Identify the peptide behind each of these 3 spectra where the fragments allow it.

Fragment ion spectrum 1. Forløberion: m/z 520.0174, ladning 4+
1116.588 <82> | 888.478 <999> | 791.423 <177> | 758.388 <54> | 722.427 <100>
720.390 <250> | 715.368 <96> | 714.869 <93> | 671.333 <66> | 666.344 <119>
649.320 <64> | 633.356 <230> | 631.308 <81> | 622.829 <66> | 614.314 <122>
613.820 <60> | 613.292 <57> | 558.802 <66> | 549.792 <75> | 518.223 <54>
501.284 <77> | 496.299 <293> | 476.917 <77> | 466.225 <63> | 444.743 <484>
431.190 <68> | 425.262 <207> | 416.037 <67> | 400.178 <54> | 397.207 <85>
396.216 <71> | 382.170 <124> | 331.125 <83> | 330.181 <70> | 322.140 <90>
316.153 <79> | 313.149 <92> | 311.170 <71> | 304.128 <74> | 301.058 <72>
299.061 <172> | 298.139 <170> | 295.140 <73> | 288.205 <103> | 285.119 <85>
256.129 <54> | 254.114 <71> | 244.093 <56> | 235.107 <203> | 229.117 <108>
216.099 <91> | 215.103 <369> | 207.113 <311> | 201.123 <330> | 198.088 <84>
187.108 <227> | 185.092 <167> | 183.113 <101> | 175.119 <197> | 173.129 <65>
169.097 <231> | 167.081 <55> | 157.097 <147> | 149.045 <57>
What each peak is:
| m/z | ion |
|---|---|
| 175.119 | y1 |
| 288.205 | y2 |
| 425.262 | y3 |
| 496.299 | y4 |
| 633.356 | y5 |
| 720.390 | y6 |
| 791.423 | y7 |
| 396.216 | y7++ |
| 888.478 | y8 |
| 444.743 | y8++ |
| 501.284 | y9++ |
| 1116.588 | y10 |
| 558.802 | y10++ |
| 622.829 | y11++ |
| 666.344 | y12++ |
| 714.869 | y13++ |
| 476.917 | y13+++ |
| 758.388 | y14++ |
| 215.103 | b2 |
| 649.320 | b6 |
| 549.792 | y10-H2O++ |
| 613.820 | y11-H2O++ |
| 614.314 | y11-NH3++ |
| 397.207 | b4-H2O |
| 631.308 | b6-H2O |
| 187.108 | a2 |
| 157.097 | int(SP-CO) |
| 167.081 | int(SP-H2O) |
| 169.097 | int(PA) |
| 173.129 | int(LS-CO) |
| 183.113 | int(LS-H2O) |
| 185.092 | int(SP) |
| 198.088 | int(SQ-H2O) |
| 201.123 | int(LS) |
| 207.113 | int(SF-CO) |
| 216.099 | int(SQ) |
| 229.117 | int(DL) |
| 235.107 | int(SF) |
| 244.093 | int(QS(fo)) |
| 256.129 | int(PAS) |
| 295.140 | int(PSQ-H2O) |
| 298.139 | int(DLS-H2O) |
| 304.128 | int(SFS-H2O) |
| 313.149 | int(PSQ) |
| 316.153 | int(DLS) |
| 322.140 | int(SFS) |
| 331.125 | int(SQS(fo)) |
| 715.368 | y13++ M+1 |
Possible sequences: {"VDLSFSPSQS(fo)LPASHAHLR": "good"}
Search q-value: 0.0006
Protein's organism: Homo sapiens
Precursor neutral mass: 2076.040 Da

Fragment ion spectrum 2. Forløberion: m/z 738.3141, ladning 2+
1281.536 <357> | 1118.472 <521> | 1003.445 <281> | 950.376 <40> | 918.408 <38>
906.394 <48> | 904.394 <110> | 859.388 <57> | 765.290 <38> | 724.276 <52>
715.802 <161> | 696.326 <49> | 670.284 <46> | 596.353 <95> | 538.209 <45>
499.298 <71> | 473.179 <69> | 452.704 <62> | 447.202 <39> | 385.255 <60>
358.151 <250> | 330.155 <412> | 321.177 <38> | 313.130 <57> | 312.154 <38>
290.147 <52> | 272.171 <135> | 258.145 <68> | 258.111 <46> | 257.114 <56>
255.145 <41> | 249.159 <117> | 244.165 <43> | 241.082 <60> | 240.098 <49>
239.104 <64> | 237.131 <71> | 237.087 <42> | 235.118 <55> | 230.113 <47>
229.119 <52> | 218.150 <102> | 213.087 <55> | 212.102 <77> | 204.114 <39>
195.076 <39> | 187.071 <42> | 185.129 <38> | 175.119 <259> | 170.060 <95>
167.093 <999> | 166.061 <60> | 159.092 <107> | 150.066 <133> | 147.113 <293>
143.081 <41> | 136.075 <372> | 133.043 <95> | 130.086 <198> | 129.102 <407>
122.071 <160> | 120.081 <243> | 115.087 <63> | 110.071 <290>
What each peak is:
| m/z | ion |
|---|---|
| 175.119 | y1 |
| 696.326 | y6 |
| 859.388 | y7 |
| 1003.445 | y9 |
| 1118.472 | y10 |
| 1281.536 | y11 |
| 358.151 | b2 |
| 473.179 | b3 |
| 167.093 | a1 |
| 330.155 | a2 |
| 187.071 | int(GE) |
| 110.071 | H immonium |
| 120.081 | F immonium |
| 136.075 | Y immonium |
Possible sequences: {"H(cam)YDGSYSTFGER": "fair", "(cam)-HYDGSYSTFGER": "speculative"}
Protein's organism: Homo sapiens
Precursor neutral mass: 1474.614 Da

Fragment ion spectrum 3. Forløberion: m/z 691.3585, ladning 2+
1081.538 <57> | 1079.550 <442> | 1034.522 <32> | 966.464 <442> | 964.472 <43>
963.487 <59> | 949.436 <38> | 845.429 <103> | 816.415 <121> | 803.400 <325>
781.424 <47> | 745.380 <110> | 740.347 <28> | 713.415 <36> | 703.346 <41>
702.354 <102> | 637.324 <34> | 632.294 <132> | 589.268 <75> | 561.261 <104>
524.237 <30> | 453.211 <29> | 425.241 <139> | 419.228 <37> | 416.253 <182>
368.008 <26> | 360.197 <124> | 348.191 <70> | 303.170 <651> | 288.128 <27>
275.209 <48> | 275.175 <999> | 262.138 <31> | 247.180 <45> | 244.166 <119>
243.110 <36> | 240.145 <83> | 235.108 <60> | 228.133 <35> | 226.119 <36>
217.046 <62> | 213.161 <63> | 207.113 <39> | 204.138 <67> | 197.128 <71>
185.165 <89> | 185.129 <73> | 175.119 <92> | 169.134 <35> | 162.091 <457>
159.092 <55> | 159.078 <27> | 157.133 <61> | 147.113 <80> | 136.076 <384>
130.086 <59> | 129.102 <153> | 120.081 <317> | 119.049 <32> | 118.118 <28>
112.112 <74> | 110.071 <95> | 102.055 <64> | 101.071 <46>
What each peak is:
| m/z | ion |
|---|---|
| 147.113 | y1 |
| 262.138 | y2 |
| 561.261 | y5 |
| 632.294 | y6 |
| 745.380 | y7 |
| 816.415 | y8 |
| 963.487 | y9 |
| 1034.522 | y10 |
| 185.129 | b2 |
| 348.191 | b3 |
| 419.228 | b4 |
| 637.324 | b6 |
| 129.102 | y1-H2O |
| 130.086 | y1-NH3 |
| 157.133 | a2 |
| 243.110 | int(AGN) |
| 453.211 | int(AYAF) |
| 101.071 | Q immonium |
| 120.081 | F immonium |
| 136.076 | Y immonium |
Possible sequences: {"LAYAFALAGNQDK": "firm"}
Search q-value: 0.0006
Protein's organism: Homo sapiens
Precursor neutral mass: 1380.702 Da

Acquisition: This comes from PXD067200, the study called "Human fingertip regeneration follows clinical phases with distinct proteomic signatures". The sample was sourced from Homo sapiens. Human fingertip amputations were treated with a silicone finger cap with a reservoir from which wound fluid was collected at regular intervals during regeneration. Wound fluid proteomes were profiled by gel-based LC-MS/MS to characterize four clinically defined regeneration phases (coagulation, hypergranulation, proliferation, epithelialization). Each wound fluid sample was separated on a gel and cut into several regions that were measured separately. The digest was prepared with trypsin. Instrument of acquisition: Q Exactive HF.